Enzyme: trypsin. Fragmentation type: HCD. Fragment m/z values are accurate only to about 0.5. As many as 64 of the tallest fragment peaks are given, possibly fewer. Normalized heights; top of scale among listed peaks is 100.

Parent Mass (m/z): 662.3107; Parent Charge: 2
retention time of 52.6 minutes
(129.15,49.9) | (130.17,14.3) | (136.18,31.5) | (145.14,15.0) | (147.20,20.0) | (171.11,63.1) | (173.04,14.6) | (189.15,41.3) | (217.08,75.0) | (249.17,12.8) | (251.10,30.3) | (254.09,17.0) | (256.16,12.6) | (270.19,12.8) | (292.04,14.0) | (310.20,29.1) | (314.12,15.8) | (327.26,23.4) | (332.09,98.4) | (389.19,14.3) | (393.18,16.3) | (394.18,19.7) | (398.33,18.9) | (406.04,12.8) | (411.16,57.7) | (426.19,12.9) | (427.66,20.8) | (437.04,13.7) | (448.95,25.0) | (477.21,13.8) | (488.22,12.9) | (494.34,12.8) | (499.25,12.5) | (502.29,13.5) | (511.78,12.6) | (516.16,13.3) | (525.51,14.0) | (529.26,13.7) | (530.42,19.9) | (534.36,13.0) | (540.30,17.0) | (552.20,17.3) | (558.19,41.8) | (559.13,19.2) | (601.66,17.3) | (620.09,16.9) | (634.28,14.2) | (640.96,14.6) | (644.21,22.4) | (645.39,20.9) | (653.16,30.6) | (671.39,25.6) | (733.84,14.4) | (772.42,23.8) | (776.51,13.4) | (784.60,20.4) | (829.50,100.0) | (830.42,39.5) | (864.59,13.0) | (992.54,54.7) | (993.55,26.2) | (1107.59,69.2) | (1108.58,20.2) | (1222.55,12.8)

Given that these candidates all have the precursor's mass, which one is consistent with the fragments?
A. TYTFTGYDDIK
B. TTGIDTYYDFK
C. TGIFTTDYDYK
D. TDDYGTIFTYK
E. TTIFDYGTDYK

The answer is D. Matches among the b and y ions: 7 for A, 3 for B, 3 for C, 14 for D and 4 for E.

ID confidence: confident
Marked peaks: y1 (147.20), y2 (310.20), y3 (411.16), y4 (558.19), y5 (671.39), y6 (772.42), y7 (829.50), y8 (992.54), y9 (1107.59), y10 (1222.55), b2 (217.08), b3 (332.09), b5 (552.20), y1-H2O (129.15), y3-H2O (393.18), y3-NH3 (394.18), y4-H2O (540.30), b3-H2O (314.12), b4-H2O (477.21), a2 (189.15), imm(Y) (136.18), y4 isotope (559.13), y7 isotope (830.42), y8 isotope (993.55), y9 isotope (1108.58)